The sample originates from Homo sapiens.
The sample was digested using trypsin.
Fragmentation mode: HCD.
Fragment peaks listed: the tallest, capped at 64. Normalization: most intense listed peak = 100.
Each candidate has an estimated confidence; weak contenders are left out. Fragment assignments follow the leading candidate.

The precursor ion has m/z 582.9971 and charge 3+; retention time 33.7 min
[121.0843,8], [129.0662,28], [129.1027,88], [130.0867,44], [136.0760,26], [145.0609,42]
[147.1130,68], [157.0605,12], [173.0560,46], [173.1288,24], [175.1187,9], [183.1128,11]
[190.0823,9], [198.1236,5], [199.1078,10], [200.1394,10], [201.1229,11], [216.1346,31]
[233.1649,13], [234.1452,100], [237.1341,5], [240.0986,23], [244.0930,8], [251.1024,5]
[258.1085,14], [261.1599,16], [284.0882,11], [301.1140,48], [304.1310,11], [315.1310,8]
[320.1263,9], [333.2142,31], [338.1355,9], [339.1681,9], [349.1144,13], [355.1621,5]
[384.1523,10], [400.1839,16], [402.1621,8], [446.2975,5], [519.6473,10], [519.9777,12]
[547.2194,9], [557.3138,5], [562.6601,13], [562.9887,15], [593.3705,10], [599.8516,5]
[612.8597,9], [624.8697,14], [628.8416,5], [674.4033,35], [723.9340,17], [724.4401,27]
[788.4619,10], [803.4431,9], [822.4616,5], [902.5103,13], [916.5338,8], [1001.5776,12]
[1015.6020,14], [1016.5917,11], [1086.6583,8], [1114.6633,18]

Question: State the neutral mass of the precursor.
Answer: The calculation (m/z − 1.00728) × 3 returns 1745.969 Da.

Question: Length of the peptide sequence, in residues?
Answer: It has 14 residues.

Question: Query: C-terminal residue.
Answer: K = lysine.

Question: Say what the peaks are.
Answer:
234.15,y2
129.10,y1-H2O
147.11,y1
301.11,b2
173.06,b1
130.09,y1-NH3
145.06,a1
674.40,y11²⁺
333.21,y3
216.13,y2-H2O
724.44,y12²⁺ isotope
723.93,y12²⁺
400.18,b3
261.16,internal LF
624.87,y10²⁺
233.16,internal LF-CO
284.09,b2-NH3
593.37,y5
446.30,y4

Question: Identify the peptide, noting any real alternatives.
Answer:
* (+43.01)-EQVVKREELFIVSK - 99%